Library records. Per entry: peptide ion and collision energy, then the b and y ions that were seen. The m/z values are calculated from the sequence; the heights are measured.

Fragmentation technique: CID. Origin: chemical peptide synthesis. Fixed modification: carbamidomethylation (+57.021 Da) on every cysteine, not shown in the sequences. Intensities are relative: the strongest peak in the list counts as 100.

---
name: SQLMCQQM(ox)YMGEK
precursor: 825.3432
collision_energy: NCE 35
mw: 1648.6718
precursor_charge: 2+
Mz: [276.16,329.18,333.18,460.22,464.22,595.74,620.25,627.28,661.26,717.80,748.31,774.32,876.37,902.37,1023.41,1030.43,1186.47,1190.46,1317.51,1321.50,1374.53,1434.59,1503.57]
height: [3,21,26,7,26,13,5,33,13,100,8,19,7,24,15,24,16,76,29,48,6,22,15]
annotation: ["y2","b3","y3","b4","y4","y9 2+","b5","y5","y10 2+","y11 2+","b6","y6","b7","y7","b8","y8","b9","y9","b10","y10","b11","y11","b12"]

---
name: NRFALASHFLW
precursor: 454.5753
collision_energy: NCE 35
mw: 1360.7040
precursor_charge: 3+
Mz: [205.10,245.13,271.15,301.66,301.67,318.18,337.19,345.17,380.69,380.71,418.22,437.23,449.24,465.25,472.75,489.26,522.77,546.29,579.31,602.31,602.34,624.34,673.38,689.34,760.38,760.41,873.46]
height: [18,1,1,2,2,1,3,1,3,3,1,4,1,1,1,3,3,1,100,3,3,1,1,2,4,4,1]
annotation: ["y1","b4 2+","b2","y4 2+","b5 2+","y2","b6 2+","y5 2+","y6 2+","b7 2+","b3","y7 2+","b8 2+","y3","y8 2+","b4","b9 2+","y9 2+","b10 2+","y4","b5","y10 2+","b6","y5","y6","b7","y7"]

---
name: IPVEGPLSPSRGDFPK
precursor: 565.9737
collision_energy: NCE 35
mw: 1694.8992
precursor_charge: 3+
Mz: [211.14,244.17,282.14,310.21,360.20,391.23,403.71,439.26,452.24,496.28,506.26,552.30,593.33,600.82,629.33,653.34,693.85,706.41,719.38,726.88,743.39,775.40,791.91,890.50,903.47,977.53,990.50,1257.66,1386.70,1452.75]
height: [6,2,1,3,1,18,1,5,3,8,1,1,1,15,31,35,84,1,1,10,100,1,52,1,2,1,1,1,1,1]
annotation: ["b2","y2","y5 2+","b3","y6 2+","y3","y7 2+","b4","y8 2+","b5","y4","y10 2+","b6","y11 2+","y12 2+","b13 2+","y13 2+","b7","y6","b14 2+","y14 2+","b15 2+","y15 2+","b9","y8","b10","y9","y12","y13","b14"]

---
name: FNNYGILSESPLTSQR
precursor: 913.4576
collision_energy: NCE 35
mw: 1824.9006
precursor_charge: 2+
Mz: [262.12,303.18,376.16,390.21,459.24,491.26,539.22,559.30,596.25,604.34,615.84,644.35,701.39,709.33,725.88,782.90,788.43,822.41,917.47,1004.50,1038.49,1117.58,1125.52,1222.57,1230.67,1287.69,1335.66,1436.71,1450.75,1523.74,1564.80,1651.80,1678.84]
height: [2,1,3,10,1,12,6,1,2,2,1,1,61,12,2,7,86,9,5,100,11,90,13,1,9,31,5,6,7,1,1,4,1]
annotation: ["b2","y2","b3","y3","y8 2+","y4","b4","y10 2+","b5","y5","y11 2+","y12 2+","y6","b6","y13 2+","y14 2+","y7","b7","y8","y9","b9","y10","b10","b11","y11","y12","b12","b13","y13","b14","y14","b15","y15"]

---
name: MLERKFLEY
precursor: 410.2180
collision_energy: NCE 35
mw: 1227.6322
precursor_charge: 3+
Mz: [182.08,245.13,265.64,311.12,329.69,350.19,374.17,403.22,424.21,428.24,459.77,492.76,524.29,530.28,549.30,571.28,658.37,699.37,805.44,918.52]
height: [31,8,1,1,1,2,1,1,1,3,5,60,91,1,100,1,1,1,1,1]
annotation: ["y1","b2","b4 2+","y2","b5 2+","y5 2+","b3","b6 2+","y3","y6 2+","b7 2+","y7 2+","b8 2+","b4","y8 2+","y4","b5","y5","b6","b7"]

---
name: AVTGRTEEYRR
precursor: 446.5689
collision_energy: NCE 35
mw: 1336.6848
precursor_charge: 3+
Mz: [166.11,171.11,175.12,243.15,247.65,272.16,312.17,331.22,358.19,376.69,427.21,485.28,494.28,504.24,505.26,582.29,584.30,623.33,633.83,715.37,752.37,844.42,853.42,1007.48,1009.52]
height: [1,5,11,1,70,2,14,1,1,1,3,1,2,2,1,8,100,1,3,7,1,18,1,1,1]
annotation: ["y2 2+","b2","y1","b5 2+","y3 2+","b3","y4 2+","y2","b7 2+","y5 2+","y6 2+","b5","y3","b9 2+","y7 2+","b10 2+","y9 2+","y4","y10 2+","b7","y5","b8","y6","b9","y7"]

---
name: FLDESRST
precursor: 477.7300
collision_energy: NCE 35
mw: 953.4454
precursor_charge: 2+
Mz: [207.10,261.16,290.14,347.65,363.20,374.68,376.19,404.20,418.20,450.23,505.23,579.27,592.26,694.30,748.36,807.38,835.39]
height: [2,29,1,1,3,1,10,4,7,16,4,12,1,100,4,4,3]
annotation: ["y2","b2","y5 2+","y6 2+","y3","b6 2+","b3","y7 2+","b7 2+","y4","b4","y5","b5","y6","b6","y7","b7"]

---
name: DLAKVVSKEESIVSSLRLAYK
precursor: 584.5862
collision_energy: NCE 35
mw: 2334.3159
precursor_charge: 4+
Mz: [191.11,229.12,255.17,264.16,281.18,284.18,300.16,310.18,313.19,324.19,346.21,357.21,367.20,381.21,382.24,396.22,412.92,421.26,425.76,428.25,433.91,455.93,466.93,469.28,485.78,494.30,518.81,527.32,541.64,550.30,562.65,570.65,575.35,603.68,614.68,618.87,626.39,636.70,650.36,650.40,652.38,676.06,679.40,683.39,699.90,703.08,713.42,730.41,743.41,747.91,763.48,786.93,811.96,841.51,843.47,850.51,855.48,905.01,921.52,937.55,954.54,970.56,978.06,1013.58,1018.59,1036.61,1054.11,1099.60,1149.70,1186.63,1236.73]
height: [1,14,1,2,3,1,5,7,1,1,1,1,1,3,2,3,5,2,4,5,2,6,1,24,10,6,49,44,22,12,9,38,40,17,8,51,15,58,8,8,12,20,42,63,4,100,8,14,5,62,6,2,15,10,1,5,21,9,2,12,14,2,3,10,1,6,1,1,1,1,1]
annotation: ["y3 2+","b2","y6 3+","b5 2+","b8 3+","y7 3+","b3","y2","y8 3+","b9 3+","y9 3+","b7 2+","b10 3+","y3","y6 2+","b11 3+","y11 3+","b8 2+","y7 2+","b4","b12 3+","y12 3+","b13 3+","y8 2+","b9 2+","y4","y9 2+","b5","y14 3+","b10 2+","b16 3+","y15 3+","y10 2+","y16 3+","b17 3+","y11 2+","b6","y17 3+","b12 2+","y5","b18 3+","b19 3+","y18 3+","y12 2+","b13 2+","y19 3+","b7","b20 3+","b14 2+","y13 2+","y6","b15 2+","y14 2+","b8","b16 2+","y7","y15 2+","y16 2+","b17 2+","y8","y17 2+","b9","b18 2+","b19 2+","y18 2+","y9","y19 2+","b10","y10","b11","y11"]

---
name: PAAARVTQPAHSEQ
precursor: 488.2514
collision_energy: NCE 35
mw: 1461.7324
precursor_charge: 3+
Mz: [147.08,169.10,234.14,240.13,276.12,283.67,286.13,311.17,334.65,363.15,398.23,398.68,446.75,449.21,467.27,482.27,500.21,550.80,566.34,571.25,576.79,594.32,612.31,647.83,658.84,667.39,668.30,683.35,795.45,796.36,892.50,897.41,963.54,996.47]
height: [4,8,1,2,1,1,1,1,4,6,11,4,2,1,2,36,3,24,4,2,2,15,8,100,43,2,20,61,7,4,1,1,3,1]
annotation: ["y1","b2","b5 2+","b3","y2","b6 2+","y5 2+","b4","y6 2+","y3","b8 2+","y7 2+","b9 2+","y8 2+","b5","b10 2+","y4","b11 2+","b6","y5","y10 2+","b12 2+","y11 2+","y12 2+","b13 2+","b7","y6","y13 2+","b8","y7","b9","y8","b10","y9"]